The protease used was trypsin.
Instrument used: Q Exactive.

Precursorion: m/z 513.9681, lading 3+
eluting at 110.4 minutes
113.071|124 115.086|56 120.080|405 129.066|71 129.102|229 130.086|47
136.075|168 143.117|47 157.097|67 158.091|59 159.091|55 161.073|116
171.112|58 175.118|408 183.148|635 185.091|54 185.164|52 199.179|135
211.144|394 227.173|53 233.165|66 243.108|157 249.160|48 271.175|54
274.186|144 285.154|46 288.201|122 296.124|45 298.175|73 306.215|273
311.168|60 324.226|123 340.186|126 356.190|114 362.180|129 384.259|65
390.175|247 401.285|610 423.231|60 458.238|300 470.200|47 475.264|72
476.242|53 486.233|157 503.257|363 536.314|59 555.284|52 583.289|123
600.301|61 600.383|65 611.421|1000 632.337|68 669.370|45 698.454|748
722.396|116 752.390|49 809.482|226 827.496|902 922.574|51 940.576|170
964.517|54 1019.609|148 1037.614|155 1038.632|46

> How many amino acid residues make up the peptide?
A total of 14 residues.

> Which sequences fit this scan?
IGANFPIESPIIIR - 99%

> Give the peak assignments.
imm(F) at 120.080, internal GA at 129.066, a2 at 143.117, internal SP-CO at 157.097, y1-NH3 at 158.091, b2 at 171.112, y1 at 175.118, internal PI-CO at 183.148, internal SP at 185.091, internal II-CO at 199.179, internal PI at 211.144, internal II at 227.173, internal GAN at 243.108, y2-NH3 at 271.175, y2 at 288.201, internal SPI at 298.175, y5 2+ at 306.215, internal PII at 324.226, internal PIE at 340.186, b4 at 356.190, y3-NH3 at 384.259, internal GANF at 390.175, y3 at 401.285, a5 at 475.264, b5-NH3 at 486.233, b5 at 503.257, b6-NH3 at 583.289, y5 at 611.421, y6 at 698.454, y7-H2O at 809.482, y7 at 827.496, y8-H2O at 922.574, y8 at 940.576, y9-H2O at 1019.609

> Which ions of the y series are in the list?
y1, y2, y3, y5, y6, y7 and y8.

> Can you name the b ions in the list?
b2, b4 and b5.